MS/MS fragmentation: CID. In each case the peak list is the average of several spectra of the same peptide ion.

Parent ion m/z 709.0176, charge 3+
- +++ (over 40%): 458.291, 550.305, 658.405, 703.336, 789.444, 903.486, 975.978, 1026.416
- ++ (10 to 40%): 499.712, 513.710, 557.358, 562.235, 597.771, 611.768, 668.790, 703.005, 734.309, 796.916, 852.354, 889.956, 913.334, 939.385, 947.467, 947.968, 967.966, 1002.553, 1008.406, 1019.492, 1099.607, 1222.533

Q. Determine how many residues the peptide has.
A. 20 amino acid residues.

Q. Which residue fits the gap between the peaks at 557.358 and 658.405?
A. That is a gap of 101.047, so it matches threonine (T) (residue mass 101.048).

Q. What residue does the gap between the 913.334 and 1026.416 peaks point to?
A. Observed difference: 113.082. Matching residue: leucine or isoleucine (L/I). Residue mass: 113.084.

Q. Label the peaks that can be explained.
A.
* 458.291 = y4
* 513.710 = b10^2+
* 550.305 = y10^2+
* 557.358 = y5
* 562.235 = b11^2+
* 611.768 = b12^2+
* 658.405 = y6
* 668.790 = b13^2+
* 703.005 = precursor-H2O^3+
* 703.336 = precursor-NH3^3+
* 734.309 = b14^2+
* 789.444 = y7
* 796.916 = y15^2+
* 889.956 = y16^2+
* 903.486 = y8
* 913.334 = b9
* 947.467 = y17^2+
* 947.968 = y17^2+ isotope
* 975.978 = y18^2+
* 1002.553 = y9
* 1008.406 = b10-H2O
* 1019.492 = y19^2+
* 1026.416 = b10
* 1099.607 = y10
* 1222.533 = b12

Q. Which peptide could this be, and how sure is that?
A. SSGDWDAHGLPVNMTVPLTK
Probability correct: 99%

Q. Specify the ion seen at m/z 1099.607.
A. Assignment for m/z 1099.607: y10, i.e. the last 10 residues (PVNMTVPLTK), charge 1+.